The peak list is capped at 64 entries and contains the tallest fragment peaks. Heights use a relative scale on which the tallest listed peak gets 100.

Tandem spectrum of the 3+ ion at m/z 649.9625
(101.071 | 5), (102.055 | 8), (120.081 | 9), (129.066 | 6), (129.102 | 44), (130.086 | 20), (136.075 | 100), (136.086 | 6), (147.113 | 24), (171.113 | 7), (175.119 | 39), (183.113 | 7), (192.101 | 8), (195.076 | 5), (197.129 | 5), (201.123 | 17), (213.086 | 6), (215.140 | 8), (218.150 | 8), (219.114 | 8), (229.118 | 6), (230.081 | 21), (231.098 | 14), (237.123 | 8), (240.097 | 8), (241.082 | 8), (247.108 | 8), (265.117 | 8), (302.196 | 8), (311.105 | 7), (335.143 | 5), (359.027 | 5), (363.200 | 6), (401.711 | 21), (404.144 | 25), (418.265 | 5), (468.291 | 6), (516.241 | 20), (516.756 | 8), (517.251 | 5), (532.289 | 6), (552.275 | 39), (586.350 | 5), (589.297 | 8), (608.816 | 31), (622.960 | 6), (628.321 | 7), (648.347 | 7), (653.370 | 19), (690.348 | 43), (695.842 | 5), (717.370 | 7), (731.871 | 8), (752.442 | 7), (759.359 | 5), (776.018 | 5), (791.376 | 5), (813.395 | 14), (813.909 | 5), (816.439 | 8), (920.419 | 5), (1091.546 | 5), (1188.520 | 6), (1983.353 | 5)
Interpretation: EEYM[+15.9949]YIATEGRPETSR
Estimated confidence: 0.99
Modified residues: oxidation on M4
Chemical formula: C82H126N22O31S
Mass error: -1.2 ppm
Bond coverage: 8 of 15
Protein match: Uncharacterized protein (PHATRDRAFT_50592, B7GEL9)
Protein positions: 368-383
Protein's organism: Phaeodactylum tricornutum
Stretches of unproven order: E1-M4, T8-E9, G10-R11, P12-E13, T14-S15
Assigned peaks: {"102.055": "a1", "136.075": "Y immonium", "175.119": "y1", "231.098": "a2", "241.082": "b2-H2O", "311.105": "YM[+15.9949] internal", "363.200": "y3", "401.711": "y7++", "404.144": "b3-H2O", "516.756": "y9++", "552.275": "y10++", "589.297": "y5", "608.816": "y11++", "690.348": "y12++"}

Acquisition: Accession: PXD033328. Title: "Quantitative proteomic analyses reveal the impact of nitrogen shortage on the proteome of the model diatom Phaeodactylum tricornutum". organism=Phaeodactylum tricornutum. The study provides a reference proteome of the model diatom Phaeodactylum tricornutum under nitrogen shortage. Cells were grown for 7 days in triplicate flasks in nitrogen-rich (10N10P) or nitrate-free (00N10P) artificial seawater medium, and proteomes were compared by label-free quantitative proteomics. Sample conditions: strain: Pt1 CCMP2561; material: cells; time: 7 days. Proteolysis was carried out with trypsin. Spectra were recorded on Q Exactive HF using HCD fragmentation.